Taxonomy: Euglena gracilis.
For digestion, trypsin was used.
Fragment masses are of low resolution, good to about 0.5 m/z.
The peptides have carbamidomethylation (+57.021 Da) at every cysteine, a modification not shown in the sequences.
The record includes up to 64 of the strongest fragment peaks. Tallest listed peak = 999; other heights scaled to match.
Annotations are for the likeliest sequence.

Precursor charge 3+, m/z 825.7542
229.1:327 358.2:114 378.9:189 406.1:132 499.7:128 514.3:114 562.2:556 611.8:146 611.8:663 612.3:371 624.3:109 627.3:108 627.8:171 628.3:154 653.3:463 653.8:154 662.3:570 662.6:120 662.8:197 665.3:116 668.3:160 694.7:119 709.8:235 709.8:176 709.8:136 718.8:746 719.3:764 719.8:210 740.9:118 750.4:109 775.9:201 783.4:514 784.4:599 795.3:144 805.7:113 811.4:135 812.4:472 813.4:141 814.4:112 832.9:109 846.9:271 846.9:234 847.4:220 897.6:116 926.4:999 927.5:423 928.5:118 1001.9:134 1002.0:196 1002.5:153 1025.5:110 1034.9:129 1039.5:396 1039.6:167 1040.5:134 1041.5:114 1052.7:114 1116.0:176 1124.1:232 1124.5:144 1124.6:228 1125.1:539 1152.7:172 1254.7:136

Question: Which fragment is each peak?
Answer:
| m/z | ion |
|---|---|
| 229.1 | y2 |
| 358.2 | y3 |
| 562.2 | b10^2+ |
| 611.8 | b11^2+ |
| 627.8 | y10^2+ |
| 653.3 | b6-17 or b12-18^2+ |
| 662.3 | b12^2+ |
| 709.8 | b13-18^2+ |
| 719.3 | b13^2+ |
| 740.9 | y12^2+ |
| 775.9 | b14^2+ |
| 783.4 | b7 |
| 795.3 | y6-17 |
| 812.4 | y6 |
| 813.4 | y6 13C |
| 832.9 | b15^2+ |
| 846.9 | y14^2+ |
| 926.4 | y7 |
| 927.5 | y7 13C |
| 1002.0 | b17^2+ |
| 1039.5 | y8 |
| 1124.1 | b19^2+ |
| 1152.7 | y9 |

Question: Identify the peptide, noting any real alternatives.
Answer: M[Oxidation]GPDRPIPDQVTIINPK[GG]DEPL
Probability correct: 0.99
Runners-up: none found

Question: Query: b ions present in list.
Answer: b7, b10, b11, b12, b13, b14, b15, b17 and b19.

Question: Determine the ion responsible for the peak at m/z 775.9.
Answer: Ion: b14^2+. m/z: 775.9. Corresponds to the first 14 residues (MGPDRPIPDQVTII), charge 2+.

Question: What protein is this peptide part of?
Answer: 40S ribosomal protein S3 (A0A7L5NVN2), residues 200 to 220.

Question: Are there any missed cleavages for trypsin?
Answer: There are none.